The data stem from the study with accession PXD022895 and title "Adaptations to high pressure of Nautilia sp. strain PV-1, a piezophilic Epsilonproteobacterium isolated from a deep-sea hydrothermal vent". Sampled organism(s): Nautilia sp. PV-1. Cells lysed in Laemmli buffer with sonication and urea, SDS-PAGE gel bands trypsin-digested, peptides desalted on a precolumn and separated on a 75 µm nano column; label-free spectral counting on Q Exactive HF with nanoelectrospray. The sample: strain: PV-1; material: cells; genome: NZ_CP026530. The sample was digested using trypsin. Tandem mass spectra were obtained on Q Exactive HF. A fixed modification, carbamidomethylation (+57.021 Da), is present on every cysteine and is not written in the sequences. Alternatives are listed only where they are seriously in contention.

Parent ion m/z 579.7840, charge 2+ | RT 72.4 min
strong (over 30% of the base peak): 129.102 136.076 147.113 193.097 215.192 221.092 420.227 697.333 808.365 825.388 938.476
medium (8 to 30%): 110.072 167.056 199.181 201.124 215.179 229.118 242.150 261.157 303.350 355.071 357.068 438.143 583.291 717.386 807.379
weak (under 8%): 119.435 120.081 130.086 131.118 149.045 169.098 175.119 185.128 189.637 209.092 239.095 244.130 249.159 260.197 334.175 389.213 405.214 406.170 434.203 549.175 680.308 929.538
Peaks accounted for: 129.102 [y(1)-H2O] | 130.086 [y(1)-NH3] | 136.076 [immonium Y] | 147.113 [y(1)] | 193.097 [a(2)] | 221.092 [b(2)] | 242.150 [internal IQ] | 260.197 [y(2)] | 334.175 [b(3)] | 405.214 [internal YIQ] | 406.170 [internal QNY] | 420.227 [y(3)] | 438.143 [internal NYC] | 583.291 [y(4)] | 680.308 [y(5)-NH3] | 697.333 [y(5)] | 808.365 [y(6)-NH3] | 825.388 [y(6)] | 938.476 [y(7)]
Plausible peptides:
1) GYIQNYCLK, firm
Calculated monoisotopic mass: 1157.5539 Da
Explained intensity: 66%
Neutral mass: 1157.553 Da
Residues whose order the peaks leave open: G1-Y2